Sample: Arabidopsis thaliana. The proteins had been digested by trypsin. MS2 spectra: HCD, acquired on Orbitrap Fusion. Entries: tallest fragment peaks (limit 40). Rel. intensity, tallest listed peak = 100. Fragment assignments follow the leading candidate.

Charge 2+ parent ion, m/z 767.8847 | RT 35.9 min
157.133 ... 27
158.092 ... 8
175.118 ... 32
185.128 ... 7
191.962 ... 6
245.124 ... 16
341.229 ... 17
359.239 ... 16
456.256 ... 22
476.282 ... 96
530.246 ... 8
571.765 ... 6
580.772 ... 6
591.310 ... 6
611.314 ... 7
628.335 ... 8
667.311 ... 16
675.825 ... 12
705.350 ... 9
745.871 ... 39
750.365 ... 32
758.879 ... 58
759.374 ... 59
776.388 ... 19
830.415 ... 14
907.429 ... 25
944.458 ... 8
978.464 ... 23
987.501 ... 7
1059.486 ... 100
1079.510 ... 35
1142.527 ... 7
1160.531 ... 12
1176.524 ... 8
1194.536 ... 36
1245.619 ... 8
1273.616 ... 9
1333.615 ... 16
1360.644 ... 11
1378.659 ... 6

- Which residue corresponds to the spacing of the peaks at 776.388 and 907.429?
  Measured gap 131.041 versus residue mass 131.040: a match to methionine (M).

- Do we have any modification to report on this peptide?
  The answer is no.

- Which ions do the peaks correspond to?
  * 1059.49 = b10
* 476.28 = y4
* 759.37 = b7
* 758.88 = parent-H2O 2+
* 1194.54 = y11
* 1079.51 = y10
* 175.12 = y1
* 157.13 = a2
* 907.43 = y8
* 978.46 = y9
* 456.26 = b4
* 776.39 = y7
* 341.23 = b3
* 245.12 = y2-NH3
* 1333.62 = y12-NH3
* 667.31 = y12-NH3 2+
* 830.42 = b8
* 675.83 = y12 2+
* 1160.53 = b11
* 1360.64 = b13
* 1273.62 = b12
* 705.35 = y6
* 944.46 = b9
* 1176.52 = y11-H2O
* 158.09 = y1-NH3
* 1245.62 = a12
* 628.34 = b6
* 530.25 = b10 2+
* 1142.53 = b11-H2O
* 185.13 = b2
* 611.31 = b6-NH3
* 580.77 = b11 2+
* 571.77 = b11-H2O 2+
* 591.31 = y5

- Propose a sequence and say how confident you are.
  AIRDTAMANDTLSR
Probability correct: 99%

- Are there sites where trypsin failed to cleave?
  The peptide has 1, after R3.

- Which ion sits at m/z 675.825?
  The ion at m/z 675.825 is y12 2+, corresponding to the last 12 residues (RDTAMANDTLSR), charge 2+.